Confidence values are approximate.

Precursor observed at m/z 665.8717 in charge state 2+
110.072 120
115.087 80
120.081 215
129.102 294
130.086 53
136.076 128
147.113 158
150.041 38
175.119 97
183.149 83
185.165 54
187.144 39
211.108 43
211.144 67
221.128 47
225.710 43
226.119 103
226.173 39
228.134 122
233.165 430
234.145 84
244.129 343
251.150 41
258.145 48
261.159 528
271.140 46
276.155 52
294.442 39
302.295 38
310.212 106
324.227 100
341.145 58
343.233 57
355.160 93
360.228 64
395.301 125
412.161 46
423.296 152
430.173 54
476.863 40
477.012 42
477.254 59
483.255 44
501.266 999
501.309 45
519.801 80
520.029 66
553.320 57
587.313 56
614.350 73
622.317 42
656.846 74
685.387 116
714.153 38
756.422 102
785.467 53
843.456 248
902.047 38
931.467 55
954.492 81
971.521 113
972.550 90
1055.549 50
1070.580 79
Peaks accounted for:
* 147.113 = y(1)
* 276.155 = y(2)
* 501.266 = y(4)
* 614.350 = y(5)
* 685.387 = y(6)
* 756.422 = y(7)
* 843.456 = y(8)
* 971.521 = y(9)
* 1070.580 = y(10)
* 261.159 = b(2)
* 360.228 = b(3)
* 129.102 = y(1)-H2O
* 130.086 = y(1)-NH3
* 258.145 = y(2)-H2O
* 483.255 = y(4)-H2O
* 954.492 = y(9)-NH3
* 477.254 = y(9)-H2O²⁺
* 233.165 = a(2)
* 183.149 = internal IP-CO
* 211.144 = internal IP
* 226.119 = internal PQ
* 228.134 = internal VQ
* 355.160 = internal PQE
* 120.081 = imm(F)
Peptide: FLVQSAAIPQEK
Certainty: almost certain
Molecular formula: C61H99N15O18
Calculated mass: 1329.7293 Da
Error: -0.3 ppm
Matched intensity: 60%
Bond coverage: 9 of 11
Source protein: Related to scs2-required for inositol metabolism (A0A0F7SRI1)
Location: 85-96
Organism: Phaffia rhodozyma
Measured neutral mass: 1329.729 Da

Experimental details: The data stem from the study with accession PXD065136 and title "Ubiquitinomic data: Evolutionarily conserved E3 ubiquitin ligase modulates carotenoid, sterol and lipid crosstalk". The material is from Phaffia rhodozyma. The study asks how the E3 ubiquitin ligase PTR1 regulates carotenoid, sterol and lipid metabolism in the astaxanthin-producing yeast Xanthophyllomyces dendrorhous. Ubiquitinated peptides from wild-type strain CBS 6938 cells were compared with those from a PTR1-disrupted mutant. Experimental condition: strain: CBS 6938; material: cells; time: 12 h culture; extract: K-ε-GG ubiquitin remnant peptide enrichment. Protease used: trypsin. Fragmentation: HCD; instrument: Q Exactive HF-X.